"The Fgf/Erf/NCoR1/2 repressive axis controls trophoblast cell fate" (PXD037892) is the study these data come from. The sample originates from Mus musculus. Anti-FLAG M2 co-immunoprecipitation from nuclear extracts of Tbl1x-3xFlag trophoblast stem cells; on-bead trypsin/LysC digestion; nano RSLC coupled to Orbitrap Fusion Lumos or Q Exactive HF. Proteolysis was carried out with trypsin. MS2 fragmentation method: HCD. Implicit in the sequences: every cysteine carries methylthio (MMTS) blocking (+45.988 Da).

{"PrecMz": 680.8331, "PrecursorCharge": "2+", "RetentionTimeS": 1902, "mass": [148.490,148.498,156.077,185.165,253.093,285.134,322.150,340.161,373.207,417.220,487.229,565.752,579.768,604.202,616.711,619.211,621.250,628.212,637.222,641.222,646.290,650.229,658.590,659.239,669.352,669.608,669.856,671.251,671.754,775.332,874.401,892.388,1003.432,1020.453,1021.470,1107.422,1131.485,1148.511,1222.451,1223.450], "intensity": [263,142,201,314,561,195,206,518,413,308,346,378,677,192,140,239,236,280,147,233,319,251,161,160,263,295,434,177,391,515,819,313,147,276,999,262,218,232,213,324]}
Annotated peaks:
ion	m/z
y3	373.207
y8	892.388
y9	1020.453
y10	1148.511
y9-NH3	1003.432
y10-NH3	1131.485
y10-H2O++	565.752
a2	185.165
ID: IVQQTDTSDPEK
Posterior probability: 0.85
Alternative assignments: none
Formula: C56H93N15O24
Explained intensity: 18%
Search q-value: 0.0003
From protein: Ran GTPase-activating protein 1 (Rangap1, P46061)